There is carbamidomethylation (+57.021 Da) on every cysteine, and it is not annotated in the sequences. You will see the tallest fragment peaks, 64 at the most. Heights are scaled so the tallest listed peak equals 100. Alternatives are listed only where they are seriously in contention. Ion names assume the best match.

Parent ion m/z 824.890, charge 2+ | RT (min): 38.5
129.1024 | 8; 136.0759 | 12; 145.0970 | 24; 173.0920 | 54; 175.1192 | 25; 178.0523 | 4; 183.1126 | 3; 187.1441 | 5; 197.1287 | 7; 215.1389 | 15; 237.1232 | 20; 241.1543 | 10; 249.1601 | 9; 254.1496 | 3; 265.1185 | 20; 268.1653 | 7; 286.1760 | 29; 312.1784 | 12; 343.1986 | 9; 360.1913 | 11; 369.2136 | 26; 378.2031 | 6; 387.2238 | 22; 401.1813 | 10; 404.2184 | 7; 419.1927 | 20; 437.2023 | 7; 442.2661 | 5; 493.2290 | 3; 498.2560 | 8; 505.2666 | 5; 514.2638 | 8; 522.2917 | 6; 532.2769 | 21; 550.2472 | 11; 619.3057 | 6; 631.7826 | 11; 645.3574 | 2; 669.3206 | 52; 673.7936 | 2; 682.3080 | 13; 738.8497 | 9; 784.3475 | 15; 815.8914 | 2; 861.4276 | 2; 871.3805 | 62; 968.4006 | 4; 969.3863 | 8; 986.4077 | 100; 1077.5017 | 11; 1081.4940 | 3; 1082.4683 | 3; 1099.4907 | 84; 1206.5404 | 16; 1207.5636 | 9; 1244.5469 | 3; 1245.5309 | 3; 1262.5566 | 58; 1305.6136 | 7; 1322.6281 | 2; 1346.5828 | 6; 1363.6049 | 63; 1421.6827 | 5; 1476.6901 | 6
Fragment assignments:
| m/z | ion |
|---|---|
| 175.1192 | y1 |
| 312.1784 | y2 |
| 498.2560 | y3 |
| 669.3206 | y5 |
| 784.3475 | y6 |
| 871.3805 | y7 |
| 986.4077 | y8 |
| 1099.4907 | y9 |
| 550.2472 | y9(2+) |
| 1262.5566 | y10 |
| 631.7826 | y10(2+) |
| 1363.6049 | y11 |
| 682.3080 | y11(2+) |
| 1476.6901 | y12 |
| 738.8497 | y12(2+) |
| 173.0920 | b2 |
| 286.1760 | b3 |
| 387.2238 | b4 |
| 968.4006 | y8-H2O |
| 969.3863 | y8-NH3 |
| 1082.4683 | y9-NH3 |
| 1244.5469 | y10-H2O |
| 1245.5309 | y10-NH3 |
| 1346.5828 | y11-NH3 |
| 673.7936 | y11-NH3(2+) |
| 268.1653 | b3-H2O |
| 369.2136 | b4-H2O |
| 532.2769 | b5-H2O |
| 645.3574 | b6-H2O |
| 145.0970 | a2 |
| 815.8914 | p-H2O(2+) |
| 187.1441 | int. LT-CO |
| 197.1287 | int. LT-H2O |
| 215.1389 | int. LT |
| 237.1232 | int. TY-CO |
| 265.1185 | int. TY |
| 360.1913 | int. LTY-H2O |
| 378.2031 | int. LTY |
| 493.2290 | int. TYID |
| 136.0759 | imm Y |
Assignment: TALTYIDSDGNWHR
ID confidence: highly likely
Competing matches: -
Theoretical neutral mass: 1647.7641 Da
Share of listed intensity explained: 83%
Backbone bonds with an ion: 11 of 13
Order not fixed by the main ion series: T1-A2, G10-N11

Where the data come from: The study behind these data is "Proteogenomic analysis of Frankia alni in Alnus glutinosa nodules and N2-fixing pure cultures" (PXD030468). The sample: organism: Frankia alni; strain: ACN14a. The peptides come from proteins digested with trypsin. Source instrument: Q Exactive HF.